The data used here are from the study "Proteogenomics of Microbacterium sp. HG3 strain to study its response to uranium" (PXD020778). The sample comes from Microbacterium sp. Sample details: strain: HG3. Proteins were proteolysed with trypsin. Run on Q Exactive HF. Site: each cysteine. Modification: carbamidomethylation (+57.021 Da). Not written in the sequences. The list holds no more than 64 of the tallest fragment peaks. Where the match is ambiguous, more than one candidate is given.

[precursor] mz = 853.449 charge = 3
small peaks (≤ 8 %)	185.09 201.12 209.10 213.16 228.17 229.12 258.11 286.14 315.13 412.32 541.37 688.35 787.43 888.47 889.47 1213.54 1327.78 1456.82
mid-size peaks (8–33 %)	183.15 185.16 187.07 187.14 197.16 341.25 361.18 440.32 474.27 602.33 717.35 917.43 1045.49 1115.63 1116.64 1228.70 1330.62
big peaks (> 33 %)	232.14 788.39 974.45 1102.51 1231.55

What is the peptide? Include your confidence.
KVIVTKDETTIVEGAGEADQIEGR 0.99

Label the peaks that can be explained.
int. VI-CO	185.16
int. EG	187.07
int. VT	201.12
int. VI	213.16
b2	228.17
int. VE	229.12
y2	232.14
int. EGA	258.11
int. VEG	286.14
int. ADQ	315.13
b3	341.25
y3	361.18
b4	440.32
y4	474.27
b5	541.37
y5	602.33
y6	717.35
y7	788.39
y8	917.43
y9	974.45
y10	1045.49
y11	1102.51
b10	1115.63
b10 13C	1116.64
y12-H2O	1213.54
y12	1231.55
b12	1327.78
y13	1330.62
b13	1456.82